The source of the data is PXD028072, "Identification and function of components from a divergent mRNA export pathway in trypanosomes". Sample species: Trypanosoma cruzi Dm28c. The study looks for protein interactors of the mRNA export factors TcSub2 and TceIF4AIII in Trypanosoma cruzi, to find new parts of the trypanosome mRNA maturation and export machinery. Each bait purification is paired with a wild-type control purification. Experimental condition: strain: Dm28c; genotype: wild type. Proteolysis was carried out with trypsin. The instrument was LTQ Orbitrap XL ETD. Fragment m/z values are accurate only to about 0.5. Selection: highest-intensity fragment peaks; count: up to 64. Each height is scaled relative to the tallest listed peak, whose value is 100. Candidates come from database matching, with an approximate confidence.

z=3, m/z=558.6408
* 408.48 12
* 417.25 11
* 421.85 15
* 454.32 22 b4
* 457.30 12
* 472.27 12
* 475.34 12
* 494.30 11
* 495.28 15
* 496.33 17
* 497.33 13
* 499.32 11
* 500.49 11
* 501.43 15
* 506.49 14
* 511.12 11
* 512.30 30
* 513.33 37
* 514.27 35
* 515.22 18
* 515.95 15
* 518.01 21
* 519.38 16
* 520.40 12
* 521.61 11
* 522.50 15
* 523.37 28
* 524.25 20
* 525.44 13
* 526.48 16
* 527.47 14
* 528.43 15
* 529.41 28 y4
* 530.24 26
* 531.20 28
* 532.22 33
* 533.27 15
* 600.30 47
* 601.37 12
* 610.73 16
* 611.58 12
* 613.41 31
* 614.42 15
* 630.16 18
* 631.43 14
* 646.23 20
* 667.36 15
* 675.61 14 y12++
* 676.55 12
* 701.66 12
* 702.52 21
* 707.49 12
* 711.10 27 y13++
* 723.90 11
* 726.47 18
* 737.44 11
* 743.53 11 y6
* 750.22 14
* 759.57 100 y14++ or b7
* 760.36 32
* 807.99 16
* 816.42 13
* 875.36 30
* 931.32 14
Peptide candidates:
1. RPAEFTGTALTTRPR | confident, 99%
Mods: none
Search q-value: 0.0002
Protein match: Uncharacterized protein (TCDM_14364, V5BT87)
Protein positions: 428-442
Organism: Trypanosoma cruzi
Residues the ladder does not order: R1-P2, F5-A9, L10-T11, T12-R15